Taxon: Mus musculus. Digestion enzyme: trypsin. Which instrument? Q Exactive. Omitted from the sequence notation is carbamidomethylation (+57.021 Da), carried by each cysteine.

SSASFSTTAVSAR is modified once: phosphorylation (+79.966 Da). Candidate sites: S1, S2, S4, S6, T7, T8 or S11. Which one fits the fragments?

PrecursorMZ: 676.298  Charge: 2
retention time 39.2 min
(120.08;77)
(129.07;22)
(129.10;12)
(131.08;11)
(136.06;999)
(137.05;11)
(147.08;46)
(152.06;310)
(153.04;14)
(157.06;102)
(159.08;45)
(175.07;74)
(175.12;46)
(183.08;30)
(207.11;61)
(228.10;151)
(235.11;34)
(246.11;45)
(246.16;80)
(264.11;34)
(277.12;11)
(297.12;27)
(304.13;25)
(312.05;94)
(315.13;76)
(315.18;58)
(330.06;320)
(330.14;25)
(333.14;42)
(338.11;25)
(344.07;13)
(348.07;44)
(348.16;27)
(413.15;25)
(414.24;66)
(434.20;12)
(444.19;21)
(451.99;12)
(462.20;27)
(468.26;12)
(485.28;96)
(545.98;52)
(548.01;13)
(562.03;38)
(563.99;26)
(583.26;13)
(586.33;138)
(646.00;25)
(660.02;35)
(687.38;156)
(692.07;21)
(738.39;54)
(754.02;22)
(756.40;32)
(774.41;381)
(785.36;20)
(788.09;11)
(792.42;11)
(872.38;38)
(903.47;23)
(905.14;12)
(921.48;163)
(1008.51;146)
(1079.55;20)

The modified residue is S11: SSASFSTTAVS(ph)AR. Checked against y3 at 413.15 and y5 at 583.26: S11 fits, no fit for T8. It is S11, and not T7, that fits y3 at 413.15 and y5 at 583.26. Looking at y3 at 413.15, y5 at 583.26 and y7 at 785.36, the match is with S11, not with S6.

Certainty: almost certain, 99%
Marked peaks:
774.41  y8-H3PO4
921.48  y9-H3PO4
687.38  y7-H3PO4
228.10  b3-H2O
1008.51  y10-H3PO4
586.33  y6-H3PO4
157.06  b2-H2O
485.28  y5-H3PO4
246.16  y2
120.08  imm(F)
315.13  b4-H2O
175.07  b2
414.24  y4-H3PO4
207.11  internal SF-CO
315.18  y3-H3PO4
175.12  y1
147.08  a2
246.11  b3
159.08  internal SA
333.14  b4
872.38  y8
235.11  internal SF
462.20  b5-H2O
413.15  y3
338.11  internal AVS(ph)
1079.55  y11-H3PO4
785.36  y7
583.26  y5
131.08  internal SA-CO